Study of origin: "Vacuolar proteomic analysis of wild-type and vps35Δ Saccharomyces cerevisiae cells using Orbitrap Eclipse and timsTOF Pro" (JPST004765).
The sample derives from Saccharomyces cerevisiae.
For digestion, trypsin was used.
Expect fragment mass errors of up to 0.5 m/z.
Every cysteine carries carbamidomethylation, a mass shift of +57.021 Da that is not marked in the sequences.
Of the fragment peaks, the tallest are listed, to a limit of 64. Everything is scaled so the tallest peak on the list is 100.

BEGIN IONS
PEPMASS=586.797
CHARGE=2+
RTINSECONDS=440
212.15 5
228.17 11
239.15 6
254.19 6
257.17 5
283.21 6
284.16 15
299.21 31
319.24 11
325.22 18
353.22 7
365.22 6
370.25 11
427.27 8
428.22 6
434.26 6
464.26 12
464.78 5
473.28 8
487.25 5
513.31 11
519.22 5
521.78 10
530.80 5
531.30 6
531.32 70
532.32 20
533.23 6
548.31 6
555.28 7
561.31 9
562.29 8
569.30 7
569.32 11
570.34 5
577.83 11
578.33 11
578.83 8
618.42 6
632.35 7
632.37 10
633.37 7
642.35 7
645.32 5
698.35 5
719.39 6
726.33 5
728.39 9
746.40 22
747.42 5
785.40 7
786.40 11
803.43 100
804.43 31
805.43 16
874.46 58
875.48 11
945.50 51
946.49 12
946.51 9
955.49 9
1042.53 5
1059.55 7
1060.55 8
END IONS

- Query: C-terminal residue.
  K = lysine.

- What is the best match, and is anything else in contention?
  LNAAGNTPDATK
Conf.: 99%
Close rivals: none

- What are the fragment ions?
  228.17 -> b2, 299.21 -> b3, 319.24 -> y3, 353.22 -> b4-NH3, 370.25 -> b4, 427.27 -> b5, 434.26 -> y4, 464.26 -> y10-H2O²⁺, 473.28 -> y10²⁺, 513.31 -> y5-H2O or a6, 531.32 -> y5, 532.32 -> y5 iso1, 577.83 -> p-H2O²⁺, 632.37 -> y6, 642.35 -> b7, 728.39 -> y7-H2O, 746.40 -> y7, 747.42 -> y7 iso1, 785.40 -> y8-H2O, 786.40 -> y8-NH3, 803.43 -> y8, 804.43 -> y8 iso1, 874.46 -> y9, 875.48 -> y9 iso1, 945.50 -> y10, 946.49 -> y10 iso1, 1042.53 -> y11-NH3, 1059.55 -> y11

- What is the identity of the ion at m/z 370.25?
  Identity of m/z 370.25: b4 - the first 4 residues (LNAA), charge 1+.

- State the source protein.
  Large ribosomal subunit protein P2A (RPP2A, P05319), residues 10 to 21.